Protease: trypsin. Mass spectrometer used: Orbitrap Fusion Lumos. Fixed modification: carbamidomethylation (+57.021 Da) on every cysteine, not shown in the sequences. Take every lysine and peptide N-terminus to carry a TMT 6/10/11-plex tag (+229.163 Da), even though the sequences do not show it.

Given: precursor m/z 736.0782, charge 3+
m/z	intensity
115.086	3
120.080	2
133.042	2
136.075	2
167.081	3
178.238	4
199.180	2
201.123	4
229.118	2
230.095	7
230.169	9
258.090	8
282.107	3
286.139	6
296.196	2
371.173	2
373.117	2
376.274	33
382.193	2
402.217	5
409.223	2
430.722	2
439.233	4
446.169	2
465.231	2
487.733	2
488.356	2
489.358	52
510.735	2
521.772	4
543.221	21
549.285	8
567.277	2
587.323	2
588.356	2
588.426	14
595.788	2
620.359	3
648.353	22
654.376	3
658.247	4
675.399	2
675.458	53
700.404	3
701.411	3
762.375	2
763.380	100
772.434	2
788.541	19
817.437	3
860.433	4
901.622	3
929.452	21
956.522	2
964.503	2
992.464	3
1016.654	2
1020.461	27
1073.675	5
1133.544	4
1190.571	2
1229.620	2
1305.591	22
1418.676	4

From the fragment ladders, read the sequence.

At charge 3+, a precursor m/z of 736.0782 gives a neutral mass of 2205.213 Da.

y series, reading in from the C-terminus, initial value water plus a proton (19.018):
y1 376.274: +357.256 = K(+229.16)
y2 489.358: +113.084 = L/I
y3 588.426: +99.068 = V
y4 675.458: +87.032 = S
y5 788.541: +113.083 = L/I
y6 901.622: +113.081 = L/I
y7 1016.654: +115.032 = D
y8 1073.675: +57.021 = G
From: last y ion; to: whole peptide (MH+); difference: 1132.55 = a gap of unknown composition

b fragments, read from the N-terminus, starting with one proton (1.007):
b2 402.217: +401.210 = perhaps D + G, after taking off the terminal +229.16 (order unknown)
b3 549.285: +147.068 = F
b4 648.353: +99.068 = V
b5 763.380: +115.027 = D
b6 860.433: +97.053 = P
b7 1020.461: +160.028 = C(+57.02)
b8 1133.544: +113.083 = L/I
b9 1190.571: +57.027 = G
b10 1305.591: +115.020 = D
b11 1418.676: +113.085 = L/I

Combined: (401.210 Da)FVDPCLGDLLSVLK. These steps give only the mass of each gap. Read L as L or I.

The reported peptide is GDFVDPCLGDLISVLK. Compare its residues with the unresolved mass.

401.210 Da is [TMT6plex]-GD, whose residues add up to 401.211.
Peptide mass: 2205.212 Da (calculated).

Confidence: 99%
Labelled peaks:
ion	m/z
imm. F	120.08
imm. C(cam)	133.04
internal IS	201.12
internal DL	229.12
internal PC-CO	230.10
tag ion	230.17
internal PC	258.09
internal LGD	286.14
internal PCL	371.17
internal DPC	373.12
y1	376.27
b2	402.22
internal CLGD	446.17
y2	489.36
internal PCLGD	543.22
b3	549.29
y3	588.43
a4	620.36
b4	648.35
y4	675.46
b5	763.38
y5	788.54
b6	860.43
y6	901.62
a7	992.46
y7	1016.65
b7	1020.46
y8	1073.68
b8	1133.54
b9	1190.57
b10	1305.59
b11	1418.68